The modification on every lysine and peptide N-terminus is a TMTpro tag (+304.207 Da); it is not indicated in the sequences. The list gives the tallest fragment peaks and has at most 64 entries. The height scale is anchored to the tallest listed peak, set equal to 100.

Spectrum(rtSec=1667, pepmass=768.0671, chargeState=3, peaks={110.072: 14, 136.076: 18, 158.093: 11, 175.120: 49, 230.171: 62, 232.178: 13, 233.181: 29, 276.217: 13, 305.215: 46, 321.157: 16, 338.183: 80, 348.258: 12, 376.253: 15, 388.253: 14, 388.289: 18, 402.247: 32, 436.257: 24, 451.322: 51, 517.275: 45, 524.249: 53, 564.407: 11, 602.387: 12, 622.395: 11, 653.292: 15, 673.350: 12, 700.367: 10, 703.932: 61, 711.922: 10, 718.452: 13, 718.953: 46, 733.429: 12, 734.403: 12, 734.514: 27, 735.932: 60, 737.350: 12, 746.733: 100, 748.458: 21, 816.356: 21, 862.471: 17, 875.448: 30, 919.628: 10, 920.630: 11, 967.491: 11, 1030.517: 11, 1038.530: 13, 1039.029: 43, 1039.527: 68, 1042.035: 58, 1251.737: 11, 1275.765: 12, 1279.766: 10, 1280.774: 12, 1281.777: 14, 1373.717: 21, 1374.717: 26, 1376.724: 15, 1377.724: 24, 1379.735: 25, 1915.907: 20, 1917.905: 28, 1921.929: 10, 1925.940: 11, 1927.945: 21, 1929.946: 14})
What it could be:
#1 MTIM(ox)EQKYEGEYR, 0.70
#2 M(ox)TIMEQKYEGEYR, 0.30
Precursor neutral mass: 2301.179 Da
Fragment annotation, taking the likeliest candidate:
746.73  prec-CH4SO+++
338.18  y2
524.25  y4
175.12  y1
305.22  intact tag
436.26  b1
1377.72  y8 isotope
816.36  y6
136.08  imm. Y
862.47  b5-CH4SO
321.16  y2-NH3
653.29  y5
1376.72  y8
733.43  b4-CH4SO
158.09  y1-NH3
622.40  a3

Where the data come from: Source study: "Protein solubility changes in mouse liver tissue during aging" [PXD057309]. The sample material stems from Mus musculus. Experimental condition: run type: fraction series; material: liver; fraction: 48. Enzyme: trypsin. Instrument: Orbitrap Exploris 480 (fragmentation by HCD).